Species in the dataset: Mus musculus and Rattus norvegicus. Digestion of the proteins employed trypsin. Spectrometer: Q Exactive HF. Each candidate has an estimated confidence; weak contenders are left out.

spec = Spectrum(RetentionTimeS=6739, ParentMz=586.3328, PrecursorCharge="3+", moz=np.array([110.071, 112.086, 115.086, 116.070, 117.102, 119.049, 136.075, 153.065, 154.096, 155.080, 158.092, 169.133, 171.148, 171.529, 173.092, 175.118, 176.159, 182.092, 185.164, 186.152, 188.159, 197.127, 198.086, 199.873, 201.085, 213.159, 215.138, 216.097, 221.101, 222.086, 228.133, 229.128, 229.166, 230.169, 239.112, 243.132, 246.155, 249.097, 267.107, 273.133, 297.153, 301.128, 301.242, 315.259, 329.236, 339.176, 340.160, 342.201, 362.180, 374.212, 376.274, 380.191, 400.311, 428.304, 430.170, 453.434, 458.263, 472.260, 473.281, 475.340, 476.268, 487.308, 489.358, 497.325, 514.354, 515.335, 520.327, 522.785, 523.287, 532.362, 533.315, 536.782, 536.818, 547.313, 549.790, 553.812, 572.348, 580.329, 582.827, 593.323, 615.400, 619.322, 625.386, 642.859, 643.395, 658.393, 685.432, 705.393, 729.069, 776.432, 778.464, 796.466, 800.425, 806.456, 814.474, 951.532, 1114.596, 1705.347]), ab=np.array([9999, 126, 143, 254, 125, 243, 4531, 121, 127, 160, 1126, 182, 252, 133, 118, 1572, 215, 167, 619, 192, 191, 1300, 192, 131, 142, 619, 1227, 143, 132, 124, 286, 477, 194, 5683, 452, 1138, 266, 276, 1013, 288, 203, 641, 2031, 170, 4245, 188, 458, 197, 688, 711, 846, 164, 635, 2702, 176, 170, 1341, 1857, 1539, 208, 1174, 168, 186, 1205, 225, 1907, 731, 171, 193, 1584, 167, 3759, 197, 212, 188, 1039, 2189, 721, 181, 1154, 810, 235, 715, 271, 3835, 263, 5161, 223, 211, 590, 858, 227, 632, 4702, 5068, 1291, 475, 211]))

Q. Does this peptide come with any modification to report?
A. Yes, the following: a TMT 6/10/11-plex tag on the N-terminus.

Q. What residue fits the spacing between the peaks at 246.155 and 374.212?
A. That is a gap of 128.057, so it matches glutamine (Q) (residue mass 128.059).

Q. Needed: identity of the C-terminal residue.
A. R (arginine).

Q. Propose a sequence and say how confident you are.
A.
1. (tmt)-VVSQYHELVVQAR: 99%

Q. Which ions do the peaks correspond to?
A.
| m/z | ion |
|---|---|
| 175.118 | y1 |
| 246.155 | y2 |
| 374.212 | y3 |
| 473.281 | y4 |
| 572.348 | y5 |
| 685.432 | y6 |
| 814.474 | y7 |
| 951.532 | y8 |
| 476.268 | y8^2+ |
| 1114.596 | y9 |
| 329.236 | b1 |
| 428.304 | b2 |
| 515.335 | b3 |
| 643.395 | b4 |
| 806.456 | b5 |
| 472.260 | b6^2+ |
| 536.782 | b7^2+ |
| 593.323 | b8^2+ |
| 642.859 | b9^2+ |
| 158.092 | y1-17 |
| 229.128 | y2-17 |
| 796.466 | y7-18 |
| 497.325 | b3-18 |
| 625.386 | b4-18 |
| 301.242 | a1 |
| 400.311 | a2 |
| 615.400 | a4 |
| 778.464 | a5 |
| 580.329 | precursor-18^3+ |
| 185.164 | LV-28 internal |
| 198.086 | SQ-18 internal |
| 213.159 | LV internal |
| 215.138 | EL-28 internal |
| 216.097 | SQ internal |
| 228.133 | VQ internal |
| 239.112 | HE-28 internal |
| 243.132 | EL internal |
| 249.097 | HE-18 internal |
| 267.107 | HE internal |
| 273.133 | YH-28 internal |
| 301.128 | YH internal |
| 342.201 | ELV internal |
| 362.180 | HEL-18 internal |
| 380.191 | HEL internal |
| 430.170 | YHE internal |
| 110.071 | H immonium |
| 112.086 | R-17 immonium |
| 136.075 | Y immonium |
| 230.169 | intact tag |

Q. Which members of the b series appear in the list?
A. b1, b2, b3, b4, b5, b6, b7, b8 and b9.

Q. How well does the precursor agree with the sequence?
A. The theoretical value, m/z 586.3351, yields a relative error of -3.9 ppm.

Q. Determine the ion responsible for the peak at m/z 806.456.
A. The m/z 806.456 peak is b5, meaning the first 5 residues (VVSQY), charge 1+.

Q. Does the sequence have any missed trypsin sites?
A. No missed sites.